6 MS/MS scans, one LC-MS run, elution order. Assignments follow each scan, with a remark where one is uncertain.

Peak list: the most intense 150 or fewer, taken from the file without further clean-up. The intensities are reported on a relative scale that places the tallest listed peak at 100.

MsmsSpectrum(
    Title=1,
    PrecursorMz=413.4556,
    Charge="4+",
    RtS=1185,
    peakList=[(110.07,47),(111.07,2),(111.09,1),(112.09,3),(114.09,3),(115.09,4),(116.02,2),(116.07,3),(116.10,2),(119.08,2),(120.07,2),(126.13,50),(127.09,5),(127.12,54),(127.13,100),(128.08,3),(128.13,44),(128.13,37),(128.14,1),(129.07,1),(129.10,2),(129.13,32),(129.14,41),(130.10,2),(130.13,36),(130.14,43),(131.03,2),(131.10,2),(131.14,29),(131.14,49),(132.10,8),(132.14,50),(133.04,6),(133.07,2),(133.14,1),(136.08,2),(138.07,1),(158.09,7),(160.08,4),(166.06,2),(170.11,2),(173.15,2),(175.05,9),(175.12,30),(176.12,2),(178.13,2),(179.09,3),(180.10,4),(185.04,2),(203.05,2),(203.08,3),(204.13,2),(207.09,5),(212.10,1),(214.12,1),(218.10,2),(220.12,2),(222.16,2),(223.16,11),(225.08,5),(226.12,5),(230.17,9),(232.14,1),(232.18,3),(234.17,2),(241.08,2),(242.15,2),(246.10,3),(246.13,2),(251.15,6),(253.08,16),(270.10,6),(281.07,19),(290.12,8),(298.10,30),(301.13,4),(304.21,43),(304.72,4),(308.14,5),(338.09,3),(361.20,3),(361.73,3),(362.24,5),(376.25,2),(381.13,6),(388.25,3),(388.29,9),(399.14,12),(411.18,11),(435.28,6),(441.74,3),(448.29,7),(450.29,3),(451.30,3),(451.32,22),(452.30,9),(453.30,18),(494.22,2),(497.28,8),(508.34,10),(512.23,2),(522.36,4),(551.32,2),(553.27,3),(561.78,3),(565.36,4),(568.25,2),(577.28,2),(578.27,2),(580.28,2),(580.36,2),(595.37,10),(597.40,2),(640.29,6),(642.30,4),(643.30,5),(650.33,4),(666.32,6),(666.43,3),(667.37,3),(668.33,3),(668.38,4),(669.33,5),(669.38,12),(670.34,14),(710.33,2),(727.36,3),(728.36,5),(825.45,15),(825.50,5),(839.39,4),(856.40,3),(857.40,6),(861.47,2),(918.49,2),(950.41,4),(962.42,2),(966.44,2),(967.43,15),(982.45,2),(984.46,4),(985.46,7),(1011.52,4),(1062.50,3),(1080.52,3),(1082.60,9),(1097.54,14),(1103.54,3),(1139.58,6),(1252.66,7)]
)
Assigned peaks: 175.12 -> y1; 304.21 -> y2(2+); 361.73 -> y3(2+); 441.74 -> y4(2+); 1011.52 -> y5; 1139.58 -> y6; 1252.66 -> y7; 399.14 -> b3; 512.23 -> b4; 640.29 -> b5; 158.09 -> y1-NH3; 561.78 -> y6-NH3(2+); 381.13 -> b3-H2O; 494.22 -> b4-H2O; 411.18 -> C(+57.02)HI internal; 110.07 -> imm(H); 112.09 -> imm(R-NH3); 133.04 -> imm(C(cam)); 126.13 -> reporter ion; 127.12 -> reporter ion; 127.13 -> reporter ion; 128.13 -> reporter ion; 128.13 -> reporter ion; 128.14 -> reporter ion; 129.13 -> reporter ion; 129.14 -> reporter ion; 130.13 -> reporter ion; 130.14 -> reporter ion; 131.14 -> reporter ion; 131.14 -> reporter ion; 132.14 -> reporter ion; 133.14 -> reporter ion; 111.07 -> imm(H)+i; 176.12 -> y1+i; 304.72 -> y2(2+)+i
Top candidate: TC(+57.02)HIQEC(+57.02)DK(+304.21)R
P(correct): 99%

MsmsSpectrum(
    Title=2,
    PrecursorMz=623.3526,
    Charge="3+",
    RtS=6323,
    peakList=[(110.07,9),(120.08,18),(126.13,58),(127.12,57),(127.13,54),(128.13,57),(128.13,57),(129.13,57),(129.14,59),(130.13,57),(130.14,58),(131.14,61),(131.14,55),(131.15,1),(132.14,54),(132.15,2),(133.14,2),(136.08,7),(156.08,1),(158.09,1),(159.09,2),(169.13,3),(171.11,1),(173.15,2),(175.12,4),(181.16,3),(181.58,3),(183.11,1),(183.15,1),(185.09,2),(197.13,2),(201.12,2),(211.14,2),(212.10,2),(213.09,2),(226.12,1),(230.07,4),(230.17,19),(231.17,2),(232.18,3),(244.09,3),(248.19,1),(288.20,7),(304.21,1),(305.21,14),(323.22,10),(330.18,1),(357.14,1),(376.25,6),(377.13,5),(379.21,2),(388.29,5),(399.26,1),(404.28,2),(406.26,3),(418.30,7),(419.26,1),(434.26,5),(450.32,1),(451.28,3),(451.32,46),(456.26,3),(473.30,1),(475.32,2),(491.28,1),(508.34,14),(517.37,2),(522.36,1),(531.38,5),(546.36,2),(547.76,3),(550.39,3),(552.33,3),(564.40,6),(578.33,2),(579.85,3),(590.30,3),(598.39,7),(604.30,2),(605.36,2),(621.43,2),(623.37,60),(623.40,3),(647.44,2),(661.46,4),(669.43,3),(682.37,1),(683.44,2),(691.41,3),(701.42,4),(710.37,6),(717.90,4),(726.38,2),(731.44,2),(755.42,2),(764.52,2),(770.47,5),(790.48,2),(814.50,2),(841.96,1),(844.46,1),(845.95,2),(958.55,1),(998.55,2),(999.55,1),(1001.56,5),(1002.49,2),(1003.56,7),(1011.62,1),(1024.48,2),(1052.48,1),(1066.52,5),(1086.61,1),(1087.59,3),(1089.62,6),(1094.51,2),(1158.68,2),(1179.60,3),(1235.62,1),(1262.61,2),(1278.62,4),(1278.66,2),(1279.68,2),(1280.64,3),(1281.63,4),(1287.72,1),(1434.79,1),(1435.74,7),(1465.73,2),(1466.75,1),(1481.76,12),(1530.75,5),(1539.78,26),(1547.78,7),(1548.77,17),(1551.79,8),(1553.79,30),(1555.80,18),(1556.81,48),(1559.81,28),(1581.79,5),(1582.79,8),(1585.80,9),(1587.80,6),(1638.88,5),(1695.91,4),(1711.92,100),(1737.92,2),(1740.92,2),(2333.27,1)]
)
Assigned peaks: none made
Top candidate: none found

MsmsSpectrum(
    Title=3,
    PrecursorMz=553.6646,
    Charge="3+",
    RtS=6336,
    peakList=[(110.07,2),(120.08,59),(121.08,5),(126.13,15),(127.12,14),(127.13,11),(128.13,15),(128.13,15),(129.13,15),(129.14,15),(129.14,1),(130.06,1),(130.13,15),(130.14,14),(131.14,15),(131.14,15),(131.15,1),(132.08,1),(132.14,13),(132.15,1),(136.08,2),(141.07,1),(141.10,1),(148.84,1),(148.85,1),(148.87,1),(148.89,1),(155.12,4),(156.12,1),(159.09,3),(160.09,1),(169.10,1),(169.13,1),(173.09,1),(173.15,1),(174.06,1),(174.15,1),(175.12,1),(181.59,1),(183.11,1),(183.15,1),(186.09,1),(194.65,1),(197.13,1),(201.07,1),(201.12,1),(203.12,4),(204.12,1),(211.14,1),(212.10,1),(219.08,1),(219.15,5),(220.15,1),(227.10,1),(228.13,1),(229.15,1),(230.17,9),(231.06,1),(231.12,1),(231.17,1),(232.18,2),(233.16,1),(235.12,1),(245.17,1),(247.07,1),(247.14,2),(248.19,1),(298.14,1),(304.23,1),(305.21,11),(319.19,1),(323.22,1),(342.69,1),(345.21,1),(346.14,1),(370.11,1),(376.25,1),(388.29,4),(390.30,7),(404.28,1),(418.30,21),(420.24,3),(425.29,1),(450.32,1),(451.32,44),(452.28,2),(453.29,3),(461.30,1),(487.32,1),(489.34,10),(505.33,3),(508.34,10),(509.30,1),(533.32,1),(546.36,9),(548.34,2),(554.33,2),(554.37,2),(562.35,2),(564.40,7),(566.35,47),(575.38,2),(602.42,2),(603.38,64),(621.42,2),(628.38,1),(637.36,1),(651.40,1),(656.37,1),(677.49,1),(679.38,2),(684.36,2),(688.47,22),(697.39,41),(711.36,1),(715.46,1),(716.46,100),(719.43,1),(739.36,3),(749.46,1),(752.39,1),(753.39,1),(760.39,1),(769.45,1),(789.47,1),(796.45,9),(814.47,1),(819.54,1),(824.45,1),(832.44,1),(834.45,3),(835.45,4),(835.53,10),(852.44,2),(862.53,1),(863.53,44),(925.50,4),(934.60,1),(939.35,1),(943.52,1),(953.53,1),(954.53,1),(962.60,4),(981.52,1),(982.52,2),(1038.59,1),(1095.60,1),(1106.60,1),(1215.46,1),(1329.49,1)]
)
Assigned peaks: 451.32 -> y1; 566.35 -> y2; 697.39 -> y3; 796.45 -> y4; 943.52 -> y5; 418.30 -> b1; 489.34 -> b2; 546.36 -> b3; 603.38 -> b4; 716.46 -> b5; 863.53 -> b6; 962.60 -> b7; 548.34 -> y2-H2O; 679.38 -> y3-H2O; 925.50 -> y5-H2O; 1038.59 -> y6-H2O; 390.30 -> a1; 575.38 -> a4; 688.47 -> a5; 835.53 -> a6; 934.60 -> a7; 186.09 -> AGG internal; 203.12 -> VM-CO internal; 219.08 -> MD-CO internal; 219.15 -> FV-CO internal; 228.13 -> GGL internal; 231.12 -> VM internal; 247.07 -> MD internal; 247.14 -> FV internal; 346.14 -> VMD internal; 120.08 -> imm(F); 305.21 -> cleaved tag; 126.13 -> reporter ion; 127.12 -> reporter ion; 127.13 -> reporter ion; 128.13 -> reporter ion; 128.13 -> reporter ion; 129.13 -> reporter ion; 129.14 -> reporter ion; 129.14 -> reporter ion; 130.13 -> reporter ion; 130.14 -> reporter ion; 131.14 -> reporter ion; 131.14 -> reporter ion; 131.15 -> reporter ion; 132.14 -> reporter ion; 132.15 -> reporter ion; 121.08 -> imm(F)+i; 204.12 -> VM-CO internal+i; 220.15 -> FV-CO internal+i
Top candidate: (+304.21)-IAGGLFVMDK(+304.21)
P(correct): 99%

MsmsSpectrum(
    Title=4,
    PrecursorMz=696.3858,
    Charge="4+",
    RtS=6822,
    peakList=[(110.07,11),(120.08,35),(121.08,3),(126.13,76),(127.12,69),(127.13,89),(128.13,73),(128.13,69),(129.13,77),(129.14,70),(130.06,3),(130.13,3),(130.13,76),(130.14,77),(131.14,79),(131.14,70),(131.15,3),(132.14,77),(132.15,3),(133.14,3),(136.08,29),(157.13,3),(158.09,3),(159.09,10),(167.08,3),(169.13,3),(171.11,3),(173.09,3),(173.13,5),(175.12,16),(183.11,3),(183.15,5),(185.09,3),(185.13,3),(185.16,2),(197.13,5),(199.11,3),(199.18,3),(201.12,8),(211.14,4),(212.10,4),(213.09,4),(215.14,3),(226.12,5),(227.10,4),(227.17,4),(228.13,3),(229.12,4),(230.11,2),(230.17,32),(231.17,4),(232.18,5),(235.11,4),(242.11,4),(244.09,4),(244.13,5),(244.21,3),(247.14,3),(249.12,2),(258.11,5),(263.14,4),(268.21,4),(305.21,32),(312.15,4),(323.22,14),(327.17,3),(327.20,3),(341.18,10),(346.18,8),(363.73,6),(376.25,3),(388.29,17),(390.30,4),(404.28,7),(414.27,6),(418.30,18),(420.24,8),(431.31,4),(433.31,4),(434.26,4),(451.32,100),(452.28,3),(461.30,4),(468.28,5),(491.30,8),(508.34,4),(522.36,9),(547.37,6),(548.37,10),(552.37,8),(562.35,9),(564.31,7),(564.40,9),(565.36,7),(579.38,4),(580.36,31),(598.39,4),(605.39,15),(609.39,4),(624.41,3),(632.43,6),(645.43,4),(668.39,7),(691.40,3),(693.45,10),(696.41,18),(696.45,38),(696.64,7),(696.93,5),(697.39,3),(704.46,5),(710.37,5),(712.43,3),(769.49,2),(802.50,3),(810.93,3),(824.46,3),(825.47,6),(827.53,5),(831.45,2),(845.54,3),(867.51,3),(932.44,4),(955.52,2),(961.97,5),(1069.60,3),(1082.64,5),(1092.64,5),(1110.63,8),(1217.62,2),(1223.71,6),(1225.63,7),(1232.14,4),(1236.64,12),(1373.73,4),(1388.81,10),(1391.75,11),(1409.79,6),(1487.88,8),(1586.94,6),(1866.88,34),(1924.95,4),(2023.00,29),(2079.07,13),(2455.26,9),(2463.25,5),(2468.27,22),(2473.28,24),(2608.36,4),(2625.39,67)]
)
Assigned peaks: 451.32 -> y1; 548.37 -> y2; 605.39 -> y3; 704.46 -> y4; 955.52 -> y6; 1373.73 -> y10; 491.30 -> b3(2+); 1110.63 -> b4; 1223.71 -> b5; 1409.79 -> b6; 2079.07 -> b12; 433.31 -> y1-H2O; 1082.64 -> a4; 1391.75 -> precursor(2+); 120.08 -> imm(F); 159.09 -> imm(W); 305.21 -> cleaved tag; 126.13 -> reporter ion; 127.12 -> reporter ion; 127.13 -> reporter ion; 128.13 -> reporter ion; 128.13 -> reporter ion; 129.13 -> reporter ion; 129.14 -> reporter ion; 130.13 -> reporter ion; 130.13 -> reporter ion; 130.14 -> reporter ion; 131.14 -> reporter ion; 131.14 -> reporter ion; 131.15 -> reporter ion; 132.14 -> reporter ion; 132.15 -> reporter ion; 133.14 -> reporter ion; 121.08 -> imm(F)+i
Top candidate: (+304.21)-K(+304.21)EDELWASFLNDVGPK(+304.21) + a sodium ion in place of a proton (+21.982 Da) (site open)
P(correct): 90%

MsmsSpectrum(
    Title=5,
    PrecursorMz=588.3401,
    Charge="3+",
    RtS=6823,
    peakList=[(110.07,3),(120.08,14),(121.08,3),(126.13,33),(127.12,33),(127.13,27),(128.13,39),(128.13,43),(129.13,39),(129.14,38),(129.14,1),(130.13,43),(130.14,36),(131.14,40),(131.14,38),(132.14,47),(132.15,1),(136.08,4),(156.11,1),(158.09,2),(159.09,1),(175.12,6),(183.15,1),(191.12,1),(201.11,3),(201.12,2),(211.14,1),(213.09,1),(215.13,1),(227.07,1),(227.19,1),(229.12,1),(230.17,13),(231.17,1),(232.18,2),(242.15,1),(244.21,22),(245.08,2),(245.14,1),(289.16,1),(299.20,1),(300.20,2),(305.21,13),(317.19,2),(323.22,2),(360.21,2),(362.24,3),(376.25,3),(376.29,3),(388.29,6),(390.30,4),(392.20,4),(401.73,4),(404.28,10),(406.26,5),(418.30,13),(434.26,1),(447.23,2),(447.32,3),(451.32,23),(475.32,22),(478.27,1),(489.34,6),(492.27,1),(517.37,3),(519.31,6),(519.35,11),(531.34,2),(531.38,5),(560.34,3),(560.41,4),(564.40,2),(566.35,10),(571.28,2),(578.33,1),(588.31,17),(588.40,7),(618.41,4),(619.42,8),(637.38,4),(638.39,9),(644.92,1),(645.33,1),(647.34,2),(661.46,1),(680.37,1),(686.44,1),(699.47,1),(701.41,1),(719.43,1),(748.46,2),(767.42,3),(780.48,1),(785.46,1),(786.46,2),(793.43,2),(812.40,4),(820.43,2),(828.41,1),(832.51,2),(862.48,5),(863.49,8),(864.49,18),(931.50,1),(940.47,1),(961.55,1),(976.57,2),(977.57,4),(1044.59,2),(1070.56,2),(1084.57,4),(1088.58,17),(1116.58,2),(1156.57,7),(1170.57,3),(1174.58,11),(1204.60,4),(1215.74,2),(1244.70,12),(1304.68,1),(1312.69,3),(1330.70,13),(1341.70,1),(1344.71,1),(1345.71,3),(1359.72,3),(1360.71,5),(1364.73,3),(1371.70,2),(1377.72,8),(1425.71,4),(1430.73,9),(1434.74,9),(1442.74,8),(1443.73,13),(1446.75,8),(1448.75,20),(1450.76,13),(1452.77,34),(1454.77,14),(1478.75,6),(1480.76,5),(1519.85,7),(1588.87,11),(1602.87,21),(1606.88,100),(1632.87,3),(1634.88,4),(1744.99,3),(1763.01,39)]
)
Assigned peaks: 451.32 -> y1; 401.73 -> y4(2+); 931.50 -> y5; 1044.59 -> y6; 1244.70 -> y8; 1359.72 -> y9; 680.37 -> y9(2+); 404.28 -> b1; 519.31 -> b2; 719.43 -> b4; 832.51 -> b5; 961.55 -> b6; 1312.69 -> b9; 701.41 -> b4-H2O; 376.29 -> a1; 1763.01 -> precursor; 305.21 -> cleaved tag; 126.13 -> reporter ion; 127.12 -> reporter ion; 127.13 -> reporter ion; 128.13 -> reporter ion; 128.13 -> reporter ion; 129.13 -> reporter ion; 129.14 -> reporter ion; 129.14 -> reporter ion; 130.13 -> reporter ion; 130.14 -> reporter ion; 131.14 -> reporter ion; 131.14 -> reporter ion; 132.14 -> reporter ion; 132.15 -> reporter ion
Top candidate: (+304.21)-VDSLLESLEK(+304.21) with a sodium ion in place of a proton (+21.982 Da); the site is not settled
P(correct): 40%

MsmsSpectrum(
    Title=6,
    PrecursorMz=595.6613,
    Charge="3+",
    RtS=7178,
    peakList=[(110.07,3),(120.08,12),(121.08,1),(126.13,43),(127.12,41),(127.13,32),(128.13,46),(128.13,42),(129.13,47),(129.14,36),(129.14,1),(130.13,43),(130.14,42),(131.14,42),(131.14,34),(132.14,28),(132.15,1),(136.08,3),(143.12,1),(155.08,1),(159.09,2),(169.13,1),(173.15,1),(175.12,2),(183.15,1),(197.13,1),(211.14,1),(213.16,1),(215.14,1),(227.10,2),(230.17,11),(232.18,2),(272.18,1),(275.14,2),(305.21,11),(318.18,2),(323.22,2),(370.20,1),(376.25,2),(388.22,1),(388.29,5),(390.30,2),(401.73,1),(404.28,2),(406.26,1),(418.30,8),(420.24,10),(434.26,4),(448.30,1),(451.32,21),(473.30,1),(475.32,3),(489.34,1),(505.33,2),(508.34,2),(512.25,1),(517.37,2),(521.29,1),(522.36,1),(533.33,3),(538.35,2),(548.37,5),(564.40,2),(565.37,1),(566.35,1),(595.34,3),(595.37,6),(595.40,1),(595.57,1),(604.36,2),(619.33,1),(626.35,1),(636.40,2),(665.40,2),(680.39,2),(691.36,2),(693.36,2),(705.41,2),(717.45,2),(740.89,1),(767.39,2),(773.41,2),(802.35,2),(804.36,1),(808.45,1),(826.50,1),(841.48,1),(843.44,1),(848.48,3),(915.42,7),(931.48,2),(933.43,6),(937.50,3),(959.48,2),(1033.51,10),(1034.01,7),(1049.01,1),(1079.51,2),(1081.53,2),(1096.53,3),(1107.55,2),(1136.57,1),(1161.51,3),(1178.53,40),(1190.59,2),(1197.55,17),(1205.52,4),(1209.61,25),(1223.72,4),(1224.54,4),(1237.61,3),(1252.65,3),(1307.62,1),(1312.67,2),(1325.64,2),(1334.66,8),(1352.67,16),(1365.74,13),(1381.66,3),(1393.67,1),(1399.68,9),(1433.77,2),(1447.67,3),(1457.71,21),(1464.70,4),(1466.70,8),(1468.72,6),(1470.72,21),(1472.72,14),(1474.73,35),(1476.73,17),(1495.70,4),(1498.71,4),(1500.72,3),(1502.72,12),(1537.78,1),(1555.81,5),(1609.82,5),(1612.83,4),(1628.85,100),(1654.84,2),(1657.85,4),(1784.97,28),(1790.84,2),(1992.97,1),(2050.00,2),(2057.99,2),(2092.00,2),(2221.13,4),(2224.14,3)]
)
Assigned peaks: 451.32 -> y1; 566.35 -> y2; 826.50 -> y4; 1252.65 -> y7; 1365.74 -> y8; 420.24 -> b1; 533.33 -> b2; 680.39 -> b3; 808.45 -> b4; 959.48 -> b5; 1334.66 -> b8; 505.33 -> a2; 931.48 -> a5; 1784.97 -> precursor; 120.08 -> imm(F); 305.21 -> cleaved tag; 126.13 -> reporter ion; 127.12 -> reporter ion; 127.13 -> reporter ion; 128.13 -> reporter ion; 128.13 -> reporter ion; 129.13 -> reporter ion; 129.14 -> reporter ion; 129.14 -> reporter ion; 130.13 -> reporter ion; 130.14 -> reporter ion; 131.14 -> reporter ion; 131.14 -> reporter ion; 132.14 -> reporter ion; 132.15 -> reporter ion; 121.08 -> imm(F)+i
Top candidate: (+304.21)-DIFQEIFDK(+304.21) and a sodium ion in place of a proton (+21.982 Da), position not fixed by the fragments
P(correct): 40%

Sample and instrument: Material from Mus musculus was analysed. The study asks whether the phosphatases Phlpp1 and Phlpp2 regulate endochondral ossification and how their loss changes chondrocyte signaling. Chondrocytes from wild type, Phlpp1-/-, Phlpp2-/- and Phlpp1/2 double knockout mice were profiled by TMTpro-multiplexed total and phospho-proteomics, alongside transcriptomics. Conditions of this sample: material: chondrocytes; extract: total protein (unenriched); fraction: 08. Protein digestion was performed with trypsin. Instrument = Orbitrap Fusion Lumos.